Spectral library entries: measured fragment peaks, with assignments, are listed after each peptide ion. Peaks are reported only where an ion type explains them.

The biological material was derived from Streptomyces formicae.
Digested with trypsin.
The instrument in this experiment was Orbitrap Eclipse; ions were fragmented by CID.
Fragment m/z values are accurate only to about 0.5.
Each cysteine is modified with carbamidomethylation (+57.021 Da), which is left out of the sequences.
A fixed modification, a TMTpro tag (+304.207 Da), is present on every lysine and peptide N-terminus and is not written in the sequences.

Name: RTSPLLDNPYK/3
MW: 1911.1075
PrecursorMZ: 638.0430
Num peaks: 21
356.29 16 y3++
451.33 24 y1+
452.38 8 y1+ isotope
486.80 7 b6++
544.37 100 b7++
575.25 12 y7-H2O++ or y7-NH3++
592.82 16 b8-NH3++ or b8-H2O++
596.42 7 y2-H2O+
601.84 42 b8++
614.41 19 y2+
615.43 9 y2+ isotope
649.89 7 b9++
693.54 6 y3-H2O+
711.49 52 y3+
712.42 28 y3+ isotope
808.48 6 y4-NH3+
825.50 43 y4+
940.48 4 y5+
972.57 4 b6+
1087.79 5 b7+
1201.65 8 b8+
Est. probability: 99%